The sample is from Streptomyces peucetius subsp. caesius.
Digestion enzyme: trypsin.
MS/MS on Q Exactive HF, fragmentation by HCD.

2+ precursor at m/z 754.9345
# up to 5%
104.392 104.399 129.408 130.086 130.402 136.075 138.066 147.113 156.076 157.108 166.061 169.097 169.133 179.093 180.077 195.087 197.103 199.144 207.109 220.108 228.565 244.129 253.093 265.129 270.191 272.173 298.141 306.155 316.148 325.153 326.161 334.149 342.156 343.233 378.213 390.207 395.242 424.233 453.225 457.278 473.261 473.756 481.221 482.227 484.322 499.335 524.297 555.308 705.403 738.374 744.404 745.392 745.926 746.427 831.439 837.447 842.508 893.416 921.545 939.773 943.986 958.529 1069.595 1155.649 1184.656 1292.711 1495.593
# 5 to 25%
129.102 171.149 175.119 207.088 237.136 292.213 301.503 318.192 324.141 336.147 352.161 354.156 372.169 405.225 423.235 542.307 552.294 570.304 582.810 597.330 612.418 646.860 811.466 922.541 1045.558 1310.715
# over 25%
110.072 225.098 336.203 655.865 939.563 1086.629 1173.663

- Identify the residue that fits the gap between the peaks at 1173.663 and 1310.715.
  Spacing 137.052 -> histidine (H), residue mass 137.059.

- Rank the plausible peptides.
  VVHSFPTEIRPVK
Conf.: 0.99
Other candidates: none

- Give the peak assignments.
  imm(H) at 110.072, y1-H2O at 129.102, y1-NH3 at 130.086, y1 at 147.113, a2 at 171.149, internal-HS-CO at 197.103, b2 at 199.144, internal-HS-H2O at 207.088, internal-HS at 225.098, internal-VH at 237.136, internal-IR at 270.191, b3-H2O at 318.192, b3 at 336.203, y3 at 343.233, internal-HSF-H2O at 354.156, internal-HSF at 372.169, a4 at 395.242, b4-H2O at 405.225, b4 at 423.235, y4 at 499.335, a5 at 542.307, b5-H2O at 552.294, b5 at 570.304, y5 at 612.418, y11-H2O^2 at 646.860, y11^2 at 655.865, y12^2 at 705.403, precursor-H2O^2 at 745.926, precursor-NH3^2 at 746.427, y7 at 842.508, y8-H2O at 921.545, y8-NH3 at 922.541, y8 at 939.563, y9-NH3 at 1069.595, y9 at 1086.629, y10-H2O at 1155.649, y10 at 1173.663, y11-H2O at 1292.711, y11 at 1310.715

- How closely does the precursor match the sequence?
  theoretical_mz=754.9328; error=+2.2 ppm.